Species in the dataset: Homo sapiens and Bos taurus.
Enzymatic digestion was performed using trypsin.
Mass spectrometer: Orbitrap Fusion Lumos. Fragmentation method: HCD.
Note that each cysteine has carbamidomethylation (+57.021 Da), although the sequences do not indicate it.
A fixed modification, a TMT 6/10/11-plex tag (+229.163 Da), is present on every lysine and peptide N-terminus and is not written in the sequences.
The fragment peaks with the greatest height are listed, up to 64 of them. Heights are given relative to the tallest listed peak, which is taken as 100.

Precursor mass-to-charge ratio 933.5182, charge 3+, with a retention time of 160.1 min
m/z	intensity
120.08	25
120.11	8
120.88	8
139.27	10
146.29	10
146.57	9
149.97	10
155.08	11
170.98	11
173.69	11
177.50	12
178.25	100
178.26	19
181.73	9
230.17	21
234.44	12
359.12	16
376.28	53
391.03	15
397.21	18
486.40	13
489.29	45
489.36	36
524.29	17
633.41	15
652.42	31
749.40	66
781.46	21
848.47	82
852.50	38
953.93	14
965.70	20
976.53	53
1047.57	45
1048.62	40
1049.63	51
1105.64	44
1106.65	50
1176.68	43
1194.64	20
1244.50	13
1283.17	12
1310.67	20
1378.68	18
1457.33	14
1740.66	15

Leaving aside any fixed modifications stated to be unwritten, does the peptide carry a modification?
No, none to report.

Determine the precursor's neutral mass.
2797.533 Da, where the mass equals 3 times (m/z − 1.00728).

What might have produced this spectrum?
GTTPYVQAFDSLLAGPVAEYLK - 99%

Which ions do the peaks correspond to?
imm. F (120.08); cleaved tag (230.17); y1 (376.28); internal PVAE (397.21); b3 (489.29); y2 (489.36); y3 (652.42); b5 (749.40); y4 (781.46); b6 (848.47); y5 (852.50); b7 (976.53); b8 (1047.57); y7 (1048.62); y7 iso1 (1049.63); y8 (1105.64); y8 iso1 (1106.65); y9 (1176.68); b9 (1194.64); b11-18 (1378.68)